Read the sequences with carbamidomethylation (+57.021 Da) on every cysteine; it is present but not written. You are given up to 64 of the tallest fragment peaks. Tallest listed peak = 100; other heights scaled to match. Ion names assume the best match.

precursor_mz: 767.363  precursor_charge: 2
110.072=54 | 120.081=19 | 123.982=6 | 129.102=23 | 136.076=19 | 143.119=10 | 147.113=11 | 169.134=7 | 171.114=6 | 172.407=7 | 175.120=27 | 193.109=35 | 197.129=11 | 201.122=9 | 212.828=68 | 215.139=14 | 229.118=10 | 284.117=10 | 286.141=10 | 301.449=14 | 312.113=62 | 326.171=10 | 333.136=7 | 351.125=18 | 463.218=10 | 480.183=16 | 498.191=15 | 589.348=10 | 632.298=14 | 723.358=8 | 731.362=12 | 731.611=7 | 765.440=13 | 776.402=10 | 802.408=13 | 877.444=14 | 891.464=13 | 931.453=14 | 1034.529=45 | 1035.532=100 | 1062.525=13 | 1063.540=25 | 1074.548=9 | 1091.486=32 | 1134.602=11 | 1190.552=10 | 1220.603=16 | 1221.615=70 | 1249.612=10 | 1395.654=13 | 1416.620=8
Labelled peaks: 175.120: y1; 197.129: b2-H2O; 215.139: b2; 326.171: b3-H2O; 632.298: y6; 731.362: y7; 802.408: y8; 931.453: y9; 1091.486: y10; 1190.552: y11
Leading candidate: ITEVCEAVAEAEGR [0.99]
Modifications: only the fixed ones
Calculated mass: 1532.7141 Da
Share of listed intensity explained: 16%
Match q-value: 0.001
Protein: von Willebrand factor A domain-containing protein 7 (vwa11, A0AC58JT78)
Protein positions: 43-56
Organism: Danio rerio
Neutral mass: 1532.711 Da
Residues whose order the peaks leave open: I1-T2, A9-G13

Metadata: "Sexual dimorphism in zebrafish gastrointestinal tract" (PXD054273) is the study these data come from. The sample comes from Danio rerio. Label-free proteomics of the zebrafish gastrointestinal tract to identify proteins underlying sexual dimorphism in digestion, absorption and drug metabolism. Recorded for this sample: material: gastrointestinal tract. Proteins were proteolysed with trypsin. The fragmentation method was HCD, and the measurements were made on Q Exactive HF.